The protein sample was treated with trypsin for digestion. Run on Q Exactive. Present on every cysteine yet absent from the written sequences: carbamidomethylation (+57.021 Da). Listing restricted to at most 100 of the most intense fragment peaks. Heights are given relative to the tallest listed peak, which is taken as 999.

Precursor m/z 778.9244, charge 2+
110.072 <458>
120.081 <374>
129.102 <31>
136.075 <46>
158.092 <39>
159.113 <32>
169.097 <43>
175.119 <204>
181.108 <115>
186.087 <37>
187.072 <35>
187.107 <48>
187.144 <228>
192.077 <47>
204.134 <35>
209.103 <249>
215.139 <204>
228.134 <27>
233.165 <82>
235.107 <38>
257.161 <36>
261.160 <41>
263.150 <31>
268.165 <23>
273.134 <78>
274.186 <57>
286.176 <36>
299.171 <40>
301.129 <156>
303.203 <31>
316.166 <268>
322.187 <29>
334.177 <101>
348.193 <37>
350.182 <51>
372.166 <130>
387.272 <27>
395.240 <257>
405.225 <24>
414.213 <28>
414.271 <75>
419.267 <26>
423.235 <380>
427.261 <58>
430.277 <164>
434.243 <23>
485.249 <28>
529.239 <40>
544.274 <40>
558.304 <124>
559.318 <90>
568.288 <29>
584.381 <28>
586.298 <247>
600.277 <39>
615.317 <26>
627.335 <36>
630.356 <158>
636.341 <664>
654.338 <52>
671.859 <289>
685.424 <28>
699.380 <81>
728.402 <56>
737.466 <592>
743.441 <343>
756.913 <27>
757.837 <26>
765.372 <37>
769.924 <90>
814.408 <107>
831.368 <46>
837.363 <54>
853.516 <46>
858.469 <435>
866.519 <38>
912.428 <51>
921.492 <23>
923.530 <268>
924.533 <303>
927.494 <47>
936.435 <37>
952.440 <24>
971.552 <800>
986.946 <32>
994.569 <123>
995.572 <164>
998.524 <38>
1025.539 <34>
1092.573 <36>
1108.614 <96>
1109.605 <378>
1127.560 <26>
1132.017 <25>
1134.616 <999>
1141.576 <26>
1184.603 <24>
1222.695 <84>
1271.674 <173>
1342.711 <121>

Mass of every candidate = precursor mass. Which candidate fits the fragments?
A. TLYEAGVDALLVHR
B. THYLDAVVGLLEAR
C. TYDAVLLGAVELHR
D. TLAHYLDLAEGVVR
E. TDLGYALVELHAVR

Which one? D, TLAHYLDLAEGVVR. Matched ions (b and y): 5 for A, 2 for B, 2 for C, 23 for D and 3 for E.

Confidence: firm, 99%
Identified fragments: imm(H) (110.072); imm(Y) (136.075); y1-NH3 (158.092); y1 (175.119); AH-CO internal (181.108); EG internal (187.072); a2 (187.144); AH internal (209.103); b2 (215.139); y2-NH3 (257.161); b3-H2O (268.165); HY-CO internal (273.134); y2 (274.186); b3 (286.176); HY internal (301.129); LAH internal (322.187); AHY internal (372.166); a4 (395.240); b4-H2O (405.225); HYL internal (414.213); b4 (423.235); y4 (430.277); LAHY internal (485.249); HYLD internal (529.239); a5 (558.304); y5 (559.318); b5-H2O (568.288); b5 (586.298); y11-H2O^2 (627.335); y6 (630.356); y11^2 (636.341); y12^2 (671.859); b6 (699.380); y13^2 (728.402); y7 (743.441); p-H2O^2 (769.924); b7 (814.408); y8 (858.469); b8 (927.494); y9 (971.552); b9 (998.524); y10 (1134.616); b11 (1184.603); y11 (1271.674); y12 (1342.711)
Looks chimeric with: VSFLNAGEPGPVLVR (2+), giving b2 (187.107); b3 (334.177); y3 (387.272); y7 (737.466); y9 (923.530); y10 (994.569); y11 (1108.614)